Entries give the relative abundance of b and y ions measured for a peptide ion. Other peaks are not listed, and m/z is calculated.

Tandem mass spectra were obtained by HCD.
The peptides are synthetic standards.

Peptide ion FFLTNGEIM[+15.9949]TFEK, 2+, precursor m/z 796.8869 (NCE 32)
<peaks>
147.113=9 <y1>
276.155=8 <y2>
295.144=100 <b2>
408.228=10 <b3>
423.224=10 <y3>
509.276=4 <b4>
524.271=18 <y4>
593.276=1 <y10^2+>
623.319=2 <b5>
671.307=18 <y5>
784.391=17 <y6>
809.383=1 <b7>
913.434=6 <y7>
970.455=20 <y8>
1069.502=1 <b9>
1084.498=20 <y9>
1185.546=25 <y10>
1298.630=11 <y11>
</peaks>

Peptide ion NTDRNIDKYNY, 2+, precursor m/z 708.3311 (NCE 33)
<peaks>
182.081=9 <y1>
216.098=7 <b2>
296.124=26 <y2>
415.194=2 <b7^2+>
459.187=5 <y3>
479.241=6 <b8^2+>
487.226=8 <b4>
560.773=46 <b9^2+>
587.282=9 <y4>
600.786=4 <y9^2+>
601.269=16 <b5>
617.794=28 <b10^2+>
651.310=1 <y10^2+>
702.309=3 <y5>
714.353=26 <b6>
829.380=100 <b7>
957.475=46 <b8>
1085.537=2 <y8>
1120.538=14 <b9>
1200.564=2 <y9>
</peaks>

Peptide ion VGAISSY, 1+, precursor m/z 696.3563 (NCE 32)
<peaks>
157.097=23 <b2>
182.081=13 <y1>
228.134=100 <b3>
269.113=17 <y2>
341.218=12 <b4>
356.145=10 <y3>
428.250=5 <b5>
469.229=2 <y4>
</peaks>

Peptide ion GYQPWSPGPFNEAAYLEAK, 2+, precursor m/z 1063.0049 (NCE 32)
<peaks>
147.113=5 <y1>
218.150=14 <y2>
221.092=13 <b2>
347.193=8 <y3>
349.151=14 <b3>
446.203=8 <b4>
460.277=10 <y4>
623.340=11 <y5>
626.814=7 <y11^2+>
632.283=2 <b5>
655.325=3 <y12^2+>
694.377=10 <y6>
703.851=37 <y13^2+>
719.315=12 <b6>
747.367=17 <y14^2+>
765.414=10 <y7>
888.933=11 <y16^2+>
894.457=7 <y8>
1008.500=10 <y9>
1155.568=4 <y10>
1252.621=16 <y11>
1309.642=16 <y12>
1406.695=100 <y13>
1493.727=28 <y14>
1679.806=4 <y15>
1776.859=12 <y16>
</peaks>

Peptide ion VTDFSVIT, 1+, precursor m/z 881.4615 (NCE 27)
<peaks>
201.123=15 <b2>
233.150=13 <y2>
316.150=54 <b3>
463.219=32 <b4>
550.251=82 <b5>
566.318=1 <y5>
649.319=100 <b6>
762.403=25 <b7>
</peaks>

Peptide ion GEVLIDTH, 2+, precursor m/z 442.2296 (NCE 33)
<peaks>
156.077=100 <y1>
187.071=98 <b2>
257.124=88 <y2>
286.140=39 <b3>
299.663=3 <y5^2+>
372.151=63 <y3>
399.224=3 <b4>
485.235=70 <y4>
598.320=62 <y5>
697.388=18 <y6>
</peaks>

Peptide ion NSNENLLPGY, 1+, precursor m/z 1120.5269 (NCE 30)
<peaks>
202.082=22 <b2>
316.125=12 <b3>
336.155=62 <y3>
445.168=36 <b4>
449.239=20 <y4>
559.211=25 <b5>
672.295=100 <b6>
785.379=30 <b7>
</peaks>

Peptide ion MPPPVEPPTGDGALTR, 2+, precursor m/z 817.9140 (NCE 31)
<peaks>
175.119=2 <y1>
229.101=10 <b2>
326.153=16 <b3>
444.233=2 <y9^2+>
492.759=12 <y10^2+>
517.309=18 <y5>
522.274=2 <b5>
632.336=1 <y6>
651.317=7 <b6>
655.341=7 <y13^2+>
689.358=1 <y7>
703.867=100 <y14^2+>
752.394=38 <y15^2+>
887.458=6 <y9>
984.511=66 <y10>
1113.553=9 <y11>
1212.622=4 <y12>
1309.675=20 <y13>
1406.727=40 <y14>
</peaks>